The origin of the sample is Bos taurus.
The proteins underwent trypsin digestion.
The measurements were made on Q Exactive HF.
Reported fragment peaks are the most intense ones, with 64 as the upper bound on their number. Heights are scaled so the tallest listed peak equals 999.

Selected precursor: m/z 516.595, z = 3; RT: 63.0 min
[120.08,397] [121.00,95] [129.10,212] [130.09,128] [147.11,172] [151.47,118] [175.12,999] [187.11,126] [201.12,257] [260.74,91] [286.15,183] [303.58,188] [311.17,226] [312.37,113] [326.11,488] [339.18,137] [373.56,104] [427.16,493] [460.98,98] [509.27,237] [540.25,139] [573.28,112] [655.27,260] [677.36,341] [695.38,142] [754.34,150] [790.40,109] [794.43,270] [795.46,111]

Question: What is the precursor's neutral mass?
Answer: Multiplying (m/z − 1.00728) by 3 gives a neutral mass of 1546.763 Da.

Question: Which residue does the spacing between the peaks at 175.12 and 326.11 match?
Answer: gap=150.99; residue=cysteine (C) with trioxidation; residue mass=150.99

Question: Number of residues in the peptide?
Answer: Residue count: 14.

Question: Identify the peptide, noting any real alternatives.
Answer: VPTPNVSVVDLTC(+47.98)R
Confidence: 0.90
Alternatives: none close

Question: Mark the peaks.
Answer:
175.12 → y1
326.11 → y2
427.16 → y3
540.25 → y4
655.27 → y5
754.34 → y6
509.27 → b5
695.38 → b7
794.43 → b8
677.36 → b7-H2O
187.11 → internal-VS
311.17 → internal-PNV